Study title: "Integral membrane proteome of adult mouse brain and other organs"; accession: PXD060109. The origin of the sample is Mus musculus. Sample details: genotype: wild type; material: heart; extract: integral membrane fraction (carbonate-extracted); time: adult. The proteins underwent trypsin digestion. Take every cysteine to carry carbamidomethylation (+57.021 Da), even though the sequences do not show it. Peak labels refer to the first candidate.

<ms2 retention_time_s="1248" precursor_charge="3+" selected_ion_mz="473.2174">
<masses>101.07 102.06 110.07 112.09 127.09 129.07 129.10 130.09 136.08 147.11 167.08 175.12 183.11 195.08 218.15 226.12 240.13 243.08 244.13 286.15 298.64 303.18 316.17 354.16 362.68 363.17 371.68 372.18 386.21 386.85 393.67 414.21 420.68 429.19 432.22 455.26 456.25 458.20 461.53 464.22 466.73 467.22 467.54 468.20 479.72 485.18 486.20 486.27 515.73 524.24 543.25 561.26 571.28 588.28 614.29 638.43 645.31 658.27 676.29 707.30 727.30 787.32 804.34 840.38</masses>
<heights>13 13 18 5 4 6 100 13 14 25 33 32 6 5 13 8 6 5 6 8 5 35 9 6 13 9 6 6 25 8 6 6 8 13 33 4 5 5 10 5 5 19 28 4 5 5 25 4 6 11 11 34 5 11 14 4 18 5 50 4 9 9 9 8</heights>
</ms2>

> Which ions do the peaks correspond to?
{"y1": 175.12, "y2": 303.18, "y3": 432.22, "y4": 561.26, "y5": 676.29, "y6": 804.34, "y7^2+": 466.73, "y8^2+": 524.24, "y9^2+": 588.28, "b2": 243.08, "b4": 486.20, "b5": 614.29, "b6^2+": 371.68, "b7^2+": 429.19, "y2-NH3": 286.15, "y3-H2O": 414.21, "y4-H2O": 543.25, "y5-H2O": 658.27, "y6-NH3": 787.32, "y6-H2O^2+": 393.67, "y8-NH3^2+": 515.73, "b5-H2O^2+": 298.64, "b6-H2O^2+": 362.68, "b6-NH3^2+": 363.17, "b7-NH3^2+": 420.68, "p-H2O^3+": 467.22, "p-NH3^3+": 467.54, "int(KD)": 244.13, "Imm-Q": 101.07, "Imm-E": 102.06, "Imm-R-NH3": 112.09}

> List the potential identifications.
[Gln->pyro-Glu]-QMKDKQDEEQR 99%

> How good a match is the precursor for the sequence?
Taking 473.2174 as the calculated m/z, the error equals 0.0 ppm.